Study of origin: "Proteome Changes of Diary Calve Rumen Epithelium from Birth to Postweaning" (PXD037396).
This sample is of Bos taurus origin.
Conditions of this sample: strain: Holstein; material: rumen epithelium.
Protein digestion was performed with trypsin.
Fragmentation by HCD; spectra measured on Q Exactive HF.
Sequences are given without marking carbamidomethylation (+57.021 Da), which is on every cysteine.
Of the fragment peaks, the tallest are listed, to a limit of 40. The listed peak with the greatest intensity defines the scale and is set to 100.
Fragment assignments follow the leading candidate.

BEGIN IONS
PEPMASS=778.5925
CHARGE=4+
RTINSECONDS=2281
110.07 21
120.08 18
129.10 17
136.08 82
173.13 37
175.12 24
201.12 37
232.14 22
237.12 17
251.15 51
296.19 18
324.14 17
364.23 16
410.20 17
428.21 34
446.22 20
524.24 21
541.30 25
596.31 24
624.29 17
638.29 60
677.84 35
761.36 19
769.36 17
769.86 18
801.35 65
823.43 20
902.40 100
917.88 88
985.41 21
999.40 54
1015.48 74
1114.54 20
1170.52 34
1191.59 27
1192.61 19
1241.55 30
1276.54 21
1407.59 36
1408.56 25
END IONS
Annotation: 110.07 [imm(H)] | 136.08 [imm(Y)] | 175.12 [y(1)] | 232.14 [y(2)] | 251.15 [b(2)] | 364.23 [b(3)] | 524.24 [y(4)] | 638.29 [y(5)] | 801.35 [y(6)] | 902.40 [y(7)] | 917.88 [b(15)++] | 999.40 [b(16)++] | 1015.48 [y(8)] | 1114.54 [y(9)] | 1276.54 [b(10)] | 1407.59 [b(11)]
Best candidate: LHLCNQDEEHMPSQDYVLTYNYEGR (99%)
Calculated monoisotopic mass: 3110.3498 Da; Precursor error: -2.9 ppm; Order taken from the database: L1-H2, C4-H10, P12-D15, Y22-E23